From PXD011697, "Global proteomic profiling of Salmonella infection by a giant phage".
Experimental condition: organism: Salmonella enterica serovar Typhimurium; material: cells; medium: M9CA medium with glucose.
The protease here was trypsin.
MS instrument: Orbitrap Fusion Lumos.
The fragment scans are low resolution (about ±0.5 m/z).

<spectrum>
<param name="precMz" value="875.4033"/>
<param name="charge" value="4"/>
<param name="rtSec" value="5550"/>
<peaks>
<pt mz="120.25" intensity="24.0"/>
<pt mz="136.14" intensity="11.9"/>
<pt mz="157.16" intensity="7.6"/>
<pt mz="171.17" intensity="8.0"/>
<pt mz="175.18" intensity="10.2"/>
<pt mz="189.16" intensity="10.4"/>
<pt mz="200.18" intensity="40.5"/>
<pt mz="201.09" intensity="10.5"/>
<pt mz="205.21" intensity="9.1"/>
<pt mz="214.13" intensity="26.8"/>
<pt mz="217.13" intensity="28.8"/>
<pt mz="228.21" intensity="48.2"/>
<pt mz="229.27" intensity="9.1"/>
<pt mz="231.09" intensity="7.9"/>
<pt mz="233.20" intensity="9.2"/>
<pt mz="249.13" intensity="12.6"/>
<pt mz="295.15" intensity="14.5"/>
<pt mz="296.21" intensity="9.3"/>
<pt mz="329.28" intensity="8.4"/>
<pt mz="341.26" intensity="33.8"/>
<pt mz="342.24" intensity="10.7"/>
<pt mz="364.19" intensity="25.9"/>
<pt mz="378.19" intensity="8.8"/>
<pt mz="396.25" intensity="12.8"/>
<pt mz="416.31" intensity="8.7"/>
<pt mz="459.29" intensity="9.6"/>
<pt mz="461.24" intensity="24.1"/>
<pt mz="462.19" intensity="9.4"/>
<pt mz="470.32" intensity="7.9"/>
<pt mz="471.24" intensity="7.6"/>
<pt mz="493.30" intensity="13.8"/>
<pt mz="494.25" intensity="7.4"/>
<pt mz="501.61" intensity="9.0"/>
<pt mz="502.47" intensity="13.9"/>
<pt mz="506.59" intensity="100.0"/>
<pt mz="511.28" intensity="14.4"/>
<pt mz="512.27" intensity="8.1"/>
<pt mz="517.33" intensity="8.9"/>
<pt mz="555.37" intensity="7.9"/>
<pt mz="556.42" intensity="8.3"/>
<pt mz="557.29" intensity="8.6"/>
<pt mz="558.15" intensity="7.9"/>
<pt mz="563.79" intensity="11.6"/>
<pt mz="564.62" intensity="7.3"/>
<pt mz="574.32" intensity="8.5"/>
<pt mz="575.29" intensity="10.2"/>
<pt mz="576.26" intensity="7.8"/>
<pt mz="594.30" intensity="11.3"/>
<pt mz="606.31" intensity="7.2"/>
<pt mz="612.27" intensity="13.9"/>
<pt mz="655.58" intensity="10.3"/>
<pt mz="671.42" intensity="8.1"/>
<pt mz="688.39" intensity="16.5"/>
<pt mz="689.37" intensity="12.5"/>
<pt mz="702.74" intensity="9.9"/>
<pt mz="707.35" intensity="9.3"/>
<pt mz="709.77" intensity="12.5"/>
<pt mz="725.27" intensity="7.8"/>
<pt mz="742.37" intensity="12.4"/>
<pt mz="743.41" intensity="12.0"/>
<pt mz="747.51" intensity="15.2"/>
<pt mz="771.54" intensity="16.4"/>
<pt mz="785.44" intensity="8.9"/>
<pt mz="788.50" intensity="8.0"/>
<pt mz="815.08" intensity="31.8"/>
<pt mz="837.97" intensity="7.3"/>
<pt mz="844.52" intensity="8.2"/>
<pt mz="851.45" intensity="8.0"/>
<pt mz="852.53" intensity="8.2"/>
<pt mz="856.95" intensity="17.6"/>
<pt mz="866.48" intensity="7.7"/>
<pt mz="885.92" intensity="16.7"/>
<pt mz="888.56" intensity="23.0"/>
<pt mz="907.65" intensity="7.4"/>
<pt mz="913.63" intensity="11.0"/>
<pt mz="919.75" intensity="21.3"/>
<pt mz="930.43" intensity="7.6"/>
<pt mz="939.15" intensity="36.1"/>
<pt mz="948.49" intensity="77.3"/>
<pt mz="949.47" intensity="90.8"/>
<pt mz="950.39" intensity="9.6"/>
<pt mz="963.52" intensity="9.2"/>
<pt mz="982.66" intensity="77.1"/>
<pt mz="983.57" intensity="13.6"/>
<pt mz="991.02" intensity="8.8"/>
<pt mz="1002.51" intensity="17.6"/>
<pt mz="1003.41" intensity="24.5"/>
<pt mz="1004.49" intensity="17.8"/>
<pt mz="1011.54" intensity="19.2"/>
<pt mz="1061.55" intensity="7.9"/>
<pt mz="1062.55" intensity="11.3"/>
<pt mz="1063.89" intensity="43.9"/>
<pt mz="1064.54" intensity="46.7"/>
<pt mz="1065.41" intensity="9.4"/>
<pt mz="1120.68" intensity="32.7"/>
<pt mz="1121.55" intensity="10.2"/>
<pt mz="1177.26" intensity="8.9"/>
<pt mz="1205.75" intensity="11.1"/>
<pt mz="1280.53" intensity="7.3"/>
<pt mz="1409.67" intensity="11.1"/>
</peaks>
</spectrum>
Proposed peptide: SEFM(ox)TMTSGTGLLYSTFSHYDDIRPGEVGQR, confident
Mods: oxidation on M4; Chemical formula: C151H228N40O52S2; Theoretical neutral mass: 3497.5868 Da; Intensity explained: 40%; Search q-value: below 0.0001; Residues the ladder does not order: S1-E2, M6-T7, H19-D21, I23-R24, P25-E27, V28-Q30
Fragment annotation: imm(F) = 120.25, imm(Y) = 136.14, y1-H2O = 157.16, y1 = 175.18, a2 = 189.16, b2 = 217.13, b3 = 364.19, y4 = 459.29, b4-H2O = 493.30, y9^2+ = 506.59, b4 = 511.28, y10^2+ = 563.79, b5-H2O = 594.30, b5 = 612.27, y17^3+ = 655.58, y7 = 742.37, y13^2+ = 771.54, y14^2+ = 815.08, y22^3+ = 837.97, b7 = 844.52, y23^3+ = 856.95, y15^2+ = 888.56, y25^3+ or b24^3+ = 919.75, y16^2+ = 939.15, y17^2+ = 982.66, y9 = 1011.54, a10 = 1061.55, y18^2+ = 1063.89, y19^2+ = 1120.68, y20^2+ = 1177.26, y21^2+ = 1205.75